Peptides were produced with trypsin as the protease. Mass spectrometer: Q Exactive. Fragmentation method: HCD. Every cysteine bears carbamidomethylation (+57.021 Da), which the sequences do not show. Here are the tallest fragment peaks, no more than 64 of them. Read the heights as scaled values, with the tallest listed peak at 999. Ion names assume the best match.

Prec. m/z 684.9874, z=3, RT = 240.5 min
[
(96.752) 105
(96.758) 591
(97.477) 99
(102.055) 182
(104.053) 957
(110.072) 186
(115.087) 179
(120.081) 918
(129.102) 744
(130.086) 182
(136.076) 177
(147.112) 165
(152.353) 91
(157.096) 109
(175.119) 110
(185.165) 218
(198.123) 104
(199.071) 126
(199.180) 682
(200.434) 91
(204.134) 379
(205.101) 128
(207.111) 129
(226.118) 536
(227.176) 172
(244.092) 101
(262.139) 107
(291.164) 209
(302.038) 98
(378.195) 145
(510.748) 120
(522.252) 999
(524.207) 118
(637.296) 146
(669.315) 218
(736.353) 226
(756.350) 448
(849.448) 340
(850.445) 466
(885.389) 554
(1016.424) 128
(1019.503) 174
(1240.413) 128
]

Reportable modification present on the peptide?
None to report.

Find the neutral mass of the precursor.
2051.940 Da, calculated as (m/z − 1.00728) × 3.

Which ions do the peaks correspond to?
| m/z | ion |
|---|---|
| 102.055 | imm E |
| 104.053 | imm M |
| 110.072 | imm H |
| 120.081 | imm F |
| 129.102 | y1-18 |
| 130.086 | y1-17 |
| 147.112 | y1 |
| 185.165 | a2 |
| 204.134 | y2 |
| 291.164 | y3 |
| 378.195 | y4 |
| 522.252 | y6 |
| 637.296 | b6 |
| 669.315 | y7 |
| 736.353 | b7 |
| 756.350 | y8 |
| 849.448 | b8 |
| 885.389 | y9 |
| 1016.424 | y10 |
| 1019.503 | b10-18 |

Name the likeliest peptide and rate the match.
IVDGHDVISTMESFGSSSGK
Certainty: very high, 99%

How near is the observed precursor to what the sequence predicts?
m/z (calc) = 684.9896; error = -3.2 ppm.

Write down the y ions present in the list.
y1, y2, y3, y4, y6, y7, y8, y9 and y10.

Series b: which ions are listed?
b6, b7 and b8.